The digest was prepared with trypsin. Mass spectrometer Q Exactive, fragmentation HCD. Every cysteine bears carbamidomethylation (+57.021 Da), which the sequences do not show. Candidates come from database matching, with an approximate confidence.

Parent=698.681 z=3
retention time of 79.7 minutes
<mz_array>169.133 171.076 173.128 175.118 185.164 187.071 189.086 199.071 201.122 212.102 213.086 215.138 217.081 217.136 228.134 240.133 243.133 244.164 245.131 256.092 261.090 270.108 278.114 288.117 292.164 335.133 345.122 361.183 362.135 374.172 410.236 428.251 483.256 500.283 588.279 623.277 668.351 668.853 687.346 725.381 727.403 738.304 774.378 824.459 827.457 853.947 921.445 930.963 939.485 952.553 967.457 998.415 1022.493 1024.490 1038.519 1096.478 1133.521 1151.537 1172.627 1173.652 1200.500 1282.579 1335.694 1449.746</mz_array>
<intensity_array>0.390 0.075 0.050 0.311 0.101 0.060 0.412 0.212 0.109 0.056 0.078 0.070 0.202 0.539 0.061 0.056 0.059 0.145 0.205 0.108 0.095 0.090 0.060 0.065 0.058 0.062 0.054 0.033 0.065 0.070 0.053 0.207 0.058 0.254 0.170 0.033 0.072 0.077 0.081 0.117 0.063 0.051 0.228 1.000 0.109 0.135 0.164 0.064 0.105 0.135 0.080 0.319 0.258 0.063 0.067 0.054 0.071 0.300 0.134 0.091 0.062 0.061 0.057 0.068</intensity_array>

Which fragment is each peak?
[(175.118, "y1"), (189.086, "a2"), (199.071, "b2-H2O"), (212.102, "PGG internal"), (217.081, "b2"), (228.134, "GGI internal"), (256.092, "b3-H2O"), (335.133, "NYG internal"), (483.256, "y4-NH3"), (500.283, "y4"), (668.351, "y12^2"), (668.853, "y12^2 iso1"), (725.381, "y13^2"), (727.403, "y7"), (824.459, "y8"), (853.947, "y16^2"), (930.963, "y18-NH3^2"), (939.485, "y18^2"), (952.553, "y9"), (1172.627, "y11"), (1335.694, "y12"), (1449.746, "y13")]

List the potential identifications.
DTGNGSLNYGYKPGGIPIDR (high, 99%)

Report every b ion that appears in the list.
b2.

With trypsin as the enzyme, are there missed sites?
No missed cleavages.

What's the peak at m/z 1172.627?
Ion: y11. m/z: 1172.627. Corresponds to the last 11 residues (GYKPGGIPIDR), charge 1+.

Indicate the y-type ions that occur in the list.
y1, y4, y7, y8, y9, y11, y12, y13, y16 and y18.